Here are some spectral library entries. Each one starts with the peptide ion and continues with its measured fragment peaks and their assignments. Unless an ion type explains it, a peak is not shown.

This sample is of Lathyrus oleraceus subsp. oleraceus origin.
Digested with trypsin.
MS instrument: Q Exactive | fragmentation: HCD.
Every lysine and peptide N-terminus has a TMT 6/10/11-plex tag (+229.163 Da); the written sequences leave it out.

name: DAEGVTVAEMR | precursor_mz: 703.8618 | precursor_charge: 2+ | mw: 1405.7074
M/Z	abundance	Ion
112.087	4	imm(R-17)
158.092	16	y1-17
173.129	4	VT-28 internal
175.119	46	y1
201.087	10	AE internal
201.124	6	VT internal
230.170	100	whole tag
240.134	7	GVT-18 internal
258.108	5	AEG internal
258.145	3	GVT internal
289.133	18	y2-17
306.159	56	y2
345.197	34	b1
357.177	3	AEGV internal
388.239	10	a2
416.233	12	b2
489.213	3	y4-17
506.241	5	y4
517.282	11	a3
545.276	19	b3
602.298	26	b4
605.310	4	y5
673.373	12	a5
701.366	28	b5
706.356	4	y6
784.403	19	b6-18
802.414	22	b6
862.446	15	y8
883.474	4	b7-18
901.483	6	b7
972.518	7	b8
1062.524	21	y10
ID confidence: 99%

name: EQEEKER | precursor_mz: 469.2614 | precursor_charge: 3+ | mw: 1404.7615
M/Z	abundance	Ion
112.087	15	imm(R-17)
158.092	16	y1-17
175.119	73	y1
230.170	100	whole tag
304.160	7	y2
331.216	23	y3^2+
359.212	34	b1
395.734	7	y4^2+
459.276	8	a2
460.256	4	y5^2+
487.271	28	b2
515.280	7	y6-18^2+
515.773	6	y6-17^2+
524.286	13	y6^2+
551.811	10	b5^2+
588.319	11	a3
599.288	4	b3-17
616.311	26	b3
717.362	5	a4
745.352	15	b4
ID confidence: 99%

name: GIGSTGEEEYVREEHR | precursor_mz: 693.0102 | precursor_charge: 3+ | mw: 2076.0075
M/Z	abundance	Ion
110.072	46	imm(H)
112.087	15	imm(R-17)
136.076	39	imm(Y)
157.108	8	y1-18
158.092	18	y1-17
159.076	6	TG internal
171.113	5	IG internal
175.119	100	y1
187.071	13	GE internal
230.170	52	whole tag
241.082	7	EE-18 internal
249.098	9	EH-18 internal
259.092	14	EE internal
259.197	10	a1
267.109	5	EH internal
287.191	32	b1
294.167	11	y2-18
295.151	9	y2-17
312.178	70	y2
372.281	26	a2
400.275	21	b2
441.221	12	y3
457.297	19	b3
494.752	10	y7^2+
516.335	11	a4
526.319	7	b4-18
544.329	17	b4
552.253	5	y4-18
559.273	8	y8^2+
570.262	17	y4
617.386	7	a5
645.375	13	b5
684.388	5	b6-18
702.398	24	b6
709.337	14	y5-17
803.447	11	a7
808.406	13	y6-17
831.447	24	b7
883.426	6	b14^2+
932.487	6	a8
960.475	22	b8
971.465	8	y7-17
1089.523	12	b9
ID confidence: 99%

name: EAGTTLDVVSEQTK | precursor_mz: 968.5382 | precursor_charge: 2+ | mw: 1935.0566
M/Z	abundance	Ion
187.108	2	VS internal
217.082	2	SE internal
230.170	100	whole tag
330.166	4	TLD internal
331.218	28	a1
359.212	54	b1
359.249	2	y1-17
376.275	33	y1
402.255	14	a2
430.250	23	b2
459.312	2	y2-18
477.323	22	y2
487.272	19	b3
560.324	11	a4
570.309	4	b4-18
588.318	17	b4
588.357	6	y3-17
605.382	19	y3
661.370	6	a5
671.355	9	b5-18
689.366	18	b5
716.415	3	y4-18
734.424	8	y4
774.457	4	a6
784.440	4	b6-18
802.451	8	b6
804.435	2	y5-17
821.456	23	y5
899.469	4	b7-18
917.478	68	b7
920.526	10	y6
959.534	3	p-18^2+
988.552	3	a8
1016.547	15	b8
1019.594	9	y7
1115.615	8	b9
1134.622	6	y8
1247.706	4	y9
1313.681	2	b11-18
1331.698	2	b11
1459.750	2	b12
ID confidence: 99%